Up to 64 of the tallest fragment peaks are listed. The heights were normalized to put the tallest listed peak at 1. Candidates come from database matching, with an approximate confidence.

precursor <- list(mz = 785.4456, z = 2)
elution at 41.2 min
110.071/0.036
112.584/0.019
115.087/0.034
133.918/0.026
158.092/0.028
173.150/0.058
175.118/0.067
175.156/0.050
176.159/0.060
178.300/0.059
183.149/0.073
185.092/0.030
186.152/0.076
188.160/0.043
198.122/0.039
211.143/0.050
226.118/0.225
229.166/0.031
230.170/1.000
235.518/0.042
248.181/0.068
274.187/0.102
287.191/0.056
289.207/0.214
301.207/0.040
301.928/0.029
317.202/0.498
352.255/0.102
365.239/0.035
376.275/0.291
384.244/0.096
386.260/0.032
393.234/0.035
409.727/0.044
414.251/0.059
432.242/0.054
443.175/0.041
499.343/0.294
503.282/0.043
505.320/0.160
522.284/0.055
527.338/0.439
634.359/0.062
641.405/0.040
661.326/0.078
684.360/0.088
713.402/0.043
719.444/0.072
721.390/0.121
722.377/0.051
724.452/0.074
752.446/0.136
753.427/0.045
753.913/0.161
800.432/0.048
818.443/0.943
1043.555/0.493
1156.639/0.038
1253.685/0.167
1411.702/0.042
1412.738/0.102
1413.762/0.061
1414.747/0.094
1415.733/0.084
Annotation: 183.149 [internal PL-CO]; 185.092 [internal PS]; 198.122 [internal PQ-CO]; 211.143 [internal PL]; 226.118 [internal PQ]; 230.170 [whole tag]; 289.207 [a(1)]; 317.202 [b(1)]; 376.275 [y(1)]; 386.260 [a(2)]; 409.727 [y(5)++]; 414.251 [b(2)]; 443.175 [internal PSEE]; 499.343 [a(3)]; 505.320 [y(2)]; 522.284 [y(7)++]; 527.338 [b(3)]; 634.359 [y(3)]; 721.390 [y(4)]; 724.452 [a(5)]; 752.446 [b(5)]; 800.432 [y(5)-H2O]; 818.443 [y(5)]; 1043.555 [y(7)]; 1156.639 [y(8)]; 1253.685 [y(9)]
Assignment: [TMT6plex]-SPLPQPSEEK[TMT6plex] [almost certain, 99%]
PTMs: a TMT 6/10/11-plex tag on the N-terminus and a TMT 6/10/11-plex tag on K10; Chemical formula: C64[13C]8H118N14[15N]2O22; Precursor error: -3.1 ppm; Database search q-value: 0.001; Protein's organism: Mus musculus; Observed mass: 1568.877 Da; Order not fixed by the main ion series: P4-Q5

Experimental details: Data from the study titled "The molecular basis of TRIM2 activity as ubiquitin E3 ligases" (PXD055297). Species in the dataset: Homo sapiens and Mus musculus. The sample: method: TMT isobaric labelling, high pH reversed-phase fractionation, nanoLC-MS/MS DDA; fraction: fraction 10. Cleaved with trypsin. The fragmentation method was HCD.